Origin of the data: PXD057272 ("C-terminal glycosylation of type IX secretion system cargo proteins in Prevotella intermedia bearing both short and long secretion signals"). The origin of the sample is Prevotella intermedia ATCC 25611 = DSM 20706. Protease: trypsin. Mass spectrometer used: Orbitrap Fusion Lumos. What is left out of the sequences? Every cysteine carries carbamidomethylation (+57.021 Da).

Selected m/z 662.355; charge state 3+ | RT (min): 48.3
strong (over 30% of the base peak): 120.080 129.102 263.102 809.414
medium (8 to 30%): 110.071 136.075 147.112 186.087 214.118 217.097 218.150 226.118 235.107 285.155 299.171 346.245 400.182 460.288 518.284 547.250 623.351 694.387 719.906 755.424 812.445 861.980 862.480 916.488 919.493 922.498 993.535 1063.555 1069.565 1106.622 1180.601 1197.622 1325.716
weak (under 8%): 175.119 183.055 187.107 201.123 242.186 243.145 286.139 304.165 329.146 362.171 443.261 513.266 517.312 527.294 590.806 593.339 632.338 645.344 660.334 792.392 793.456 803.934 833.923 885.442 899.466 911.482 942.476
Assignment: FDVNALKQFIDAYNKAK (prob. 0.99)
Modifications: none
Monoisotopic mass: 1984.0418 Da
Cleavages seen: 16 of 16
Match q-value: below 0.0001
Observed mass: 1984.043 Da
Residues the ladder does not order: none
Assigned peaks: 120.08 = immonium F; 129.10 = y1-H2O+; 136.08 = immonium Y; 147.11 = y1+; 186.09 = internal NA; 201.12 = y2-NH3+; 214.12 = internal VN; 218.15 = y2+; 235.11 = a2+; 242.19 = internal LK; 243.15 = internal NK; 263.10 = b2+; 285.16 = internal VNA; 299.17 = internal NAL; 329.15 = internal DVN; 346.25 = y3+; 362.17 = b3+; 400.18 = internal DVNA; 443.26 = y4-NH3+; 460.29 = y4+; 517.31 = internal LKQF; 547.25 = b5+; 590.81 = y10-NH3++; 623.35 = y5+; 632.34 = a6+; 660.33 = b6+; 694.39 = y6+; 719.91 = y12++; 755.42 = y13++; 792.39 = y7-NH3+; 803.93 = y14-NH3++; 809.41 = y7+; 812.45 = y14++; 861.98 = y15++; 862.48 = y15++ 13C; 899.47 = b8-NH3+; 916.49 = b8+; 919.49 = y16++; 922.50 = y8+; 1063.56 = b9+; 1069.57 = y9+; 1180.60 = y10-NH3+; 1197.62 = y10+; 1325.72 = y11+